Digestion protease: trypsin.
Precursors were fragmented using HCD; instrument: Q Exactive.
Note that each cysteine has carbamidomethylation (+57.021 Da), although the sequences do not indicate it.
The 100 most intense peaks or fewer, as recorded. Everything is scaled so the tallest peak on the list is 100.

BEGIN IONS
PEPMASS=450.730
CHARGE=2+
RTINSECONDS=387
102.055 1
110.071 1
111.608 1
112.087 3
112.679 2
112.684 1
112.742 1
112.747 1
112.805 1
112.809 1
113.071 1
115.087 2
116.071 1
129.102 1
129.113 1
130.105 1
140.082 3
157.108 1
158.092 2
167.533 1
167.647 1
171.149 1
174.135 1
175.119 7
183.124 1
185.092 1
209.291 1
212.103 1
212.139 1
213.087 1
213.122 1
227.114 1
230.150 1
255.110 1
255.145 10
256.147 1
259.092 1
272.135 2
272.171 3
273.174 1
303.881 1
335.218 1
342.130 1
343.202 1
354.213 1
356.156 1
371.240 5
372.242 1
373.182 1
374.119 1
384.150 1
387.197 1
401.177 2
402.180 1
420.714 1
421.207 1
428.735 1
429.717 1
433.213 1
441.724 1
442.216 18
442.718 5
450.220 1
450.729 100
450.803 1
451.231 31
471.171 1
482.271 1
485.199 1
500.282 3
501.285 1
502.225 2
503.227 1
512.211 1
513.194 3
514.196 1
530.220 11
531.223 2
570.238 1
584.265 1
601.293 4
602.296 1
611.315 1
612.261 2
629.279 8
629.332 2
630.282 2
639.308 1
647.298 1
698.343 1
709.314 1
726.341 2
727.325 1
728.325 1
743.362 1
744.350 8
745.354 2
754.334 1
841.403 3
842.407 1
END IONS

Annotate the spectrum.
175.119 -> y1 +R; 272.171 -> y2 +P; 371.240 -> y3 +V; 500.282 -> y4 +E; 744.350 -> y6 +DE; 272.135 -> b2 +RD; 401.177 -> b3 +E; 530.220 -> b4 +E; 726.341 -> b6 +VP; 157.108 -> y1-H2O; 158.092 -> y1-NH3; 255.145 -> y2-NH3; 354.213 -> y3-NH3; 482.271 -> y4-H2O; 611.315 -> y5-H2O; 727.325 -> y6-NH3; 255.110 -> b2-NH3; 384.150 -> b3-NH3; 512.211 -> b4-H2O; 513.194 -> b4-NH3; 612.261 -> b5-NH3; 709.314 -> b6-NH3; 129.113 -> a1; 373.182 -> a3; 502.225 -> a4; 698.343 -> a6; 441.724 -> parent-H2O^2; 442.216 -> parent-NH3^2; 450.729 -> parent^2; 259.092 -> internal EE; 374.119 -> internal DEE; 102.055 -> E immonium; 112.087 -> R-NH3 immonium; 256.147 -> y2-NH3+i; 273.174 -> y2+i; 372.242 -> y3+i; 402.180 -> b3+i; 442.718 -> parent-NH3^2+i; 451.231 -> parent^2+i; 501.285 -> y4+i; 503.227 -> a4+i; 514.196 -> b4-NH3+i; 531.223 -> b4+i; 728.325 -> y6-NH3+i; 745.354 -> y6+i

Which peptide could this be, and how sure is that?
RDEEVPR
Chance of being right: 0.99